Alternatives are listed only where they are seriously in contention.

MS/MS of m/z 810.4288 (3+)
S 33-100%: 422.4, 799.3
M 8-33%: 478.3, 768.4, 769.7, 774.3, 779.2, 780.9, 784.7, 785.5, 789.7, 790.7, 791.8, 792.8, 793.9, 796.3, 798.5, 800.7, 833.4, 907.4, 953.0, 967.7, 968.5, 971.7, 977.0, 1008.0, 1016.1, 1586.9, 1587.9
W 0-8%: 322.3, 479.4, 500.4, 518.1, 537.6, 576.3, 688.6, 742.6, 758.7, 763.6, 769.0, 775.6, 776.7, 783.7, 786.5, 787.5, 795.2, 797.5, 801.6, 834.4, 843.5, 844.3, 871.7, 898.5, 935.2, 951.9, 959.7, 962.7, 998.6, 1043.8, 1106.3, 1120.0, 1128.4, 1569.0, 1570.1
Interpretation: not identified
Measured neutral mass: 2428.265 Da

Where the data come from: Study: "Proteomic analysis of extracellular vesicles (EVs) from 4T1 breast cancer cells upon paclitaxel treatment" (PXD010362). The analysed material came from Mus musculus. The sample: strain: 4T1; material: extracellular vesicles; treatment: vehicle (cremophor); time: 72 h; medium: EV-depleted medium with 5% FBS. Measured on LTQ Orbitrap Elite. MS2 resolution: low (0.5 m/z tolerance).